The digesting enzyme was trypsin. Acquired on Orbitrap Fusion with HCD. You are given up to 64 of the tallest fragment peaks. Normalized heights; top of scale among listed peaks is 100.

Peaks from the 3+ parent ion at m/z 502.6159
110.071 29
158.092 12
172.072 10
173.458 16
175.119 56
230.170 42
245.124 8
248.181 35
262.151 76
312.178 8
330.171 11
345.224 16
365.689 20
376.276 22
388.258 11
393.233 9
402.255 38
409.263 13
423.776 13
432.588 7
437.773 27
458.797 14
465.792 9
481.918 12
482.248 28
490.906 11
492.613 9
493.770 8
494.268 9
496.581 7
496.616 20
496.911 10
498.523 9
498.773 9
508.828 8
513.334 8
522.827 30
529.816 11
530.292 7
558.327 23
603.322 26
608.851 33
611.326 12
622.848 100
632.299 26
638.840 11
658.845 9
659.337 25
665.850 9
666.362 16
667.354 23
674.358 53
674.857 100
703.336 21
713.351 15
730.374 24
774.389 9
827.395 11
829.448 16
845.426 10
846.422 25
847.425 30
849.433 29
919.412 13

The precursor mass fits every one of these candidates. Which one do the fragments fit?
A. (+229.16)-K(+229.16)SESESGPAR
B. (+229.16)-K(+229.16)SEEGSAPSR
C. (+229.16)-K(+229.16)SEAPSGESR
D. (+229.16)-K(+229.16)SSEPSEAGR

C
Matches (b and y ions) = 5 for A, 7 for B, 11 for C and 3 for D.

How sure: confident, 99%
What each peak is: y(1) (175.119) | y(2) (262.151) | y(6) (632.299) | y(7) (703.336) | y(9) (919.412) | b(3)++ (402.255) | b(4)++ (437.773) | b(6)++ (529.816) | b(7)++ (558.327) | b(8)++ (622.848) | b(9)++ (666.362) | y(1)-NH3 (158.092) | y(2)-NH3 (245.124) | parent-H2O+++ (496.616) | whole tag (230.170)